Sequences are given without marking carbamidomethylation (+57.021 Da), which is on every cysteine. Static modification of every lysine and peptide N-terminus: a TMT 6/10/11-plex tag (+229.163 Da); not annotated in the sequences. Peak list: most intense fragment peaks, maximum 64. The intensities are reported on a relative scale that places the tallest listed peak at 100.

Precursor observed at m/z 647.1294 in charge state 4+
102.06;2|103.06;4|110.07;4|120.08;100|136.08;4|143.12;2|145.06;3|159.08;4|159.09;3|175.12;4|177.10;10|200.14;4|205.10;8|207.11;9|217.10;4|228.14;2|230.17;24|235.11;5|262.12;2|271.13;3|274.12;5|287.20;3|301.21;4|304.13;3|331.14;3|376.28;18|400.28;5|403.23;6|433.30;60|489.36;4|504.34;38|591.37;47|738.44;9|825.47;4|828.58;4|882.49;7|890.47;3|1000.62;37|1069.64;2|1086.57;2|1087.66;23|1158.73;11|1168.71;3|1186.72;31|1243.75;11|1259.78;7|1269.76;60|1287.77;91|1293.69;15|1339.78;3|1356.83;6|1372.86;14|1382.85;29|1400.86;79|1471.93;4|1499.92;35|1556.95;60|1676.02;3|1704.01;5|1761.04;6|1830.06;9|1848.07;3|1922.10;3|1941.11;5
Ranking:
1. AVAKGDSVTLVGFGSFSAGK (99%)
Formula: C109[13C]12H196N25[15N]3O33; Precursor mass error: +2.0 ppm; Intensity explained: 90%; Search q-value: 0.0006; Source protein: DNA-binding protein HU family (hupB3, Q0K1U9); Residues: 35-54; Neutral mass: 2584.488 Da
Labelled peaks:
102.06;2 "unknown"|103.06;4 "unknown"|110.07;4 "unknown"|120.08;100 "imm. F"|136.08;4 "unknown"|143.12;2 "unknown"|145.06;3 "internal GS"|159.08;4 "internal SA"|159.09;3 "unknown"|175.12;4 "unknown"|177.10;10 "internal GF-CO"|200.14;4 "unknown"|205.10;8 "internal GF"|207.11;9 "internal SF-CO"|217.10;4 "internal SF-H2O"|228.14;2 "unknown"|230.17;24 "whole tag"|235.11;5 "internal SF"|262.12;2 "internal GFG"|271.13;3 "unknown"|274.12;5 "unknown"|287.20;3 "unknown"|301.21;4 "b1"|304.13;3 "unknown"|331.14;3 "unknown"|376.28;18 "y1"|400.28;5 "b2"|403.23;6 "unknown"|433.30;60 "y2"|489.36;4 "unknown"|504.34;38 "y3"|591.37;47 "y4"|738.44;9 "y5"|825.47;4 "y6"|828.58;4 "b4"|882.49;7 "y7"|890.47;3 "unknown"|1000.62;37 "b6"|1069.64;2 "b7-H2O"|1086.57;2 "y9"|1087.66;23 "b7"|1158.73;11 "a8"|1168.71;3 "b8-H2O"|1186.72;31 "b8"|1243.75;11 "unknown"|1259.78;7 "a9"|1269.76;60 "b9-H2O"|1287.77;91 "b9"|1293.69;15 "unknown"|1339.78;3 "unknown"|1356.83;6 "unknown"|1372.86;14 "a10"|1382.85;29 "b10-H2O"|1400.86;79 "b10"|1471.93;4 "a11"|1499.92;35 "b11"|1556.95;60 "b12"|1676.02;3 "a13"|1704.01;5 "b13"|1761.04;6 "b14"|1830.06;9 "b15-H2O"|1848.07;3 "b15"|1922.10;3 "unknown"|1941.11;5 "unknown"

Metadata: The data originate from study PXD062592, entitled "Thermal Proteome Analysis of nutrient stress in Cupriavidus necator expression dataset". In terms of species, the sample is from Cupriavidus necator H16. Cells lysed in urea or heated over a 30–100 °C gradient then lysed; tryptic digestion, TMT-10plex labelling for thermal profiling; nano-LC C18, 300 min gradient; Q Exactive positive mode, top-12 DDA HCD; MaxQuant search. Sample details: strain: H16; material: cells. Digest: trypsin. Spectra from Q Exactive. Where isotope peaks gave a fragment's charge, it was converted to its singly charged m/z.